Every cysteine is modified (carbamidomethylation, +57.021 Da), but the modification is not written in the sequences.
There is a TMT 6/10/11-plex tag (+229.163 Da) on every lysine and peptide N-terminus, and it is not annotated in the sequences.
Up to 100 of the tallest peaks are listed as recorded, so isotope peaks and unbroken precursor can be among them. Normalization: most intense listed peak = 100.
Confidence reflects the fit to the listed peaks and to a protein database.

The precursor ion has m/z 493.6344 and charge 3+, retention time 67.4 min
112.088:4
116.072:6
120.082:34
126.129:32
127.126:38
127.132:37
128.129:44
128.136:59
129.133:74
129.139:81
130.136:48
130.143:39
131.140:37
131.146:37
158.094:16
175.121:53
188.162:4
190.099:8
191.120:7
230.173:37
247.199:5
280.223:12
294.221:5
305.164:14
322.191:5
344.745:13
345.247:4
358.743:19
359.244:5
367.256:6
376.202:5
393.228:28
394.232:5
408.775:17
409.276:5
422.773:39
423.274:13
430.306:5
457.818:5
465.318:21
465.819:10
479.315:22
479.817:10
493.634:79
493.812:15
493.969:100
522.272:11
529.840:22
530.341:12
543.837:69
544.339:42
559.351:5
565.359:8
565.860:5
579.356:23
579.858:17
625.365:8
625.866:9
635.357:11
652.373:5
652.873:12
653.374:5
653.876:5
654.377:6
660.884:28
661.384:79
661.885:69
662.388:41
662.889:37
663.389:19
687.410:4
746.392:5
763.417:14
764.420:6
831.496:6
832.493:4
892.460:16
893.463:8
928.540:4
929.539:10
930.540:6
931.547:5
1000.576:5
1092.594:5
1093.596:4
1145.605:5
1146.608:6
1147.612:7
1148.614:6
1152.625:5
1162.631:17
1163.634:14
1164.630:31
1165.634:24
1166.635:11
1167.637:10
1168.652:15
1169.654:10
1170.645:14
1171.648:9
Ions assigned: 175.12 y1, 322.19 y2, 393.23 y3, 522.27 y4, 635.36 y5, 763.42 y6, 892.46 y7, 294.22 b1²⁺, 358.74 b2²⁺, 422.77 b3²⁺, 479.32 b4²⁺, 543.84 b5²⁺, 579.36 b6²⁺, 158.09 y1-NH3, 305.16 y2-NH3, 376.20 y3-NH3, 746.39 y6-NH3, 493.63 prec³⁺, 112.09 imm. R-NH3, 120.08 imm. F, 230.17 tag ion, 126.13 tag reporter, 127.13 tag reporter, 127.13 tag reporter, 128.13 tag reporter, 128.14 tag reporter, 129.13 tag reporter, 129.14 tag reporter, 130.14 tag reporter, 130.14 tag reporter, 131.14 tag reporter, 131.15 tag reporter, 359.24 b2²⁺ iso1, 394.23 y3 iso1, 423.27 b3²⁺ iso1, 479.82 b4²⁺ iso1, 493.97 prec³⁺ iso1, 544.34 b5²⁺ iso1, 579.86 b6²⁺ iso1, 764.42 y6 iso1, 893.46 y7 iso1
Best match: KEQLEAFR
Match confidence: confident, 99%
PTMs: only the fixed ones
Chemical formula: C61[13C]8H113N15[15N]2O18
Monoisotopic mass: 1477.8659 Da
Error: +10.5 ppm
Intensity explained: 62%
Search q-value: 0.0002

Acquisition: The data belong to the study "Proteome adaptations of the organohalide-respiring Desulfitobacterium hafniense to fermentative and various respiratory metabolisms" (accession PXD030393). The sample comes from Desulfitobacterium hafniense DCB-2. Conditions of this sample: strain: DCB-2; material: cells; extract: OFF-Gel peptide fraction; fraction: 07. Cleaved with trypsin. Recorded with HCD fragmentation (instrument: Orbitrap Fusion Lumos).